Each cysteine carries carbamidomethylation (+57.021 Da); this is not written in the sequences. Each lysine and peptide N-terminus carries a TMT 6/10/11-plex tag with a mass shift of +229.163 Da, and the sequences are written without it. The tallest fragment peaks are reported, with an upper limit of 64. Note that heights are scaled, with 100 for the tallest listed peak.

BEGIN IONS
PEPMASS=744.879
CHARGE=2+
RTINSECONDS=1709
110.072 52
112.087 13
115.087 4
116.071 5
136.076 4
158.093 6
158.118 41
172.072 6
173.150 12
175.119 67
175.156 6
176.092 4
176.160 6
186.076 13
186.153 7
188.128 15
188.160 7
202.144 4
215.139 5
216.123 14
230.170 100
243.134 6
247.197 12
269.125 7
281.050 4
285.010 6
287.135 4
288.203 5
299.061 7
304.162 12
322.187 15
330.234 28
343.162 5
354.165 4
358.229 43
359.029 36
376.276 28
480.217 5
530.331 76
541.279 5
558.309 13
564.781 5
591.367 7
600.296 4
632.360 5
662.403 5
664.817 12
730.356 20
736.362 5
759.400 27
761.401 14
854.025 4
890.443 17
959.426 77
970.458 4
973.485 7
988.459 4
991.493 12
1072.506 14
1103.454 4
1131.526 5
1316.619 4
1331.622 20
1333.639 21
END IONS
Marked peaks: 112.09 Imm-R-17; 158.09 y1-17; 175.12 y1; 215.14 int. IE-28; 230.17 tag ion; 243.13 int. IE; 287.14 y2-17; 304.16 y2; 330.23 a1; 343.16 int. NDL; 358.23 b1; 530.33 y4; 541.28 b3-17; 558.31 b3; 730.36 b5; 736.36 precursor-17^2+; 759.40 y6; 959.43 b7; 970.46 y9-18; 1072.51 b8; 1131.53 y10
Matches:
1. QE[+14.0157]GGDNDLIER | fairly confident
Modified residues: methylation on E2
Chemical formula: C58[13C]4H102N17[15N]O24
Share of listed intensity explained: 53%
Taxon: Mus musculus
Measured neutral mass: 1487.743 Da
Order not shown by the fragments: E2-G3, G4-D5, N6-D7

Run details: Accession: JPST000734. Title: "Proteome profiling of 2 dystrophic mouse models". The sample originates from Mus musculus. Experimental condition: strain: C57BL/6 background; material: tibialis anterior muscle; health: mixed: healthy and Duchenne muscular dystrophy models; time: 80 weeks of age; multiplexed genotypes: wild type, mdx, mdx52 (3 mice each); fraction: IEF fraction 19. The protease here was trypsin. Spectra from Q Exactive, fragmentation method HCD.